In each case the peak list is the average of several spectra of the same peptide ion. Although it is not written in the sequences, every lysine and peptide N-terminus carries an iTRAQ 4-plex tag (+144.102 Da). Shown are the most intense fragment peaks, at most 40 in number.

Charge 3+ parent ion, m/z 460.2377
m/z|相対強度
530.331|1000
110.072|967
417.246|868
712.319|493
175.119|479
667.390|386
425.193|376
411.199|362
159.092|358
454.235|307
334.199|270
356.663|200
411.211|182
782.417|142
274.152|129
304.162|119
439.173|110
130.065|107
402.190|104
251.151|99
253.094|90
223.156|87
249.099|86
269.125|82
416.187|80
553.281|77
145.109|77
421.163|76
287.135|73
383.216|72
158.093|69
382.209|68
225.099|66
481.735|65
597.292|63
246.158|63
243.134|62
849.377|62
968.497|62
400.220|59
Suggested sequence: EHWDHLLER (firm)
Mods: only the fixed ones
Intensity explained: 90%
Backbone bonds with an ion: 8 of 8
Labelled peaks: 175.12 -> y1 | 304.16 -> y2 | 417.25 -> y3 | 530.33 -> y4 | 667.39 -> y5 | 334.20 -> y5++ | 782.42 -> y6 | 968.50 -> y7 | 553.28 -> y8++ | 274.15 -> b1 | 411.21 -> b2 | 597.29 -> b3 | 712.32 -> b4 | 356.66 -> b4++ | 849.38 -> b5 | 425.19 -> b5++ | 481.74 -> b6++ | 158.09 -> y1-NH3 | 287.14 -> y2-NH3 | 400.22 -> y3-NH3 | 416.19 -> b5-H2O++ | 246.16 -> a1 | 383.22 -> a2 | 454.24 -> prec-H2O+++ | 223.16 -> int(HL-CO) | 225.10 -> int(DH-CO) | 243.13 -> int(LE) | 251.15 -> int(HL) | 253.09 -> int(DH) | 439.17 -> int(HWD) | 110.07 -> Imm-H | 159.09 -> Imm-W | 145.11 -> tag ion

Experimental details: The biological material was derived from Plasmodium falciparum. The fragments were produced by HCD.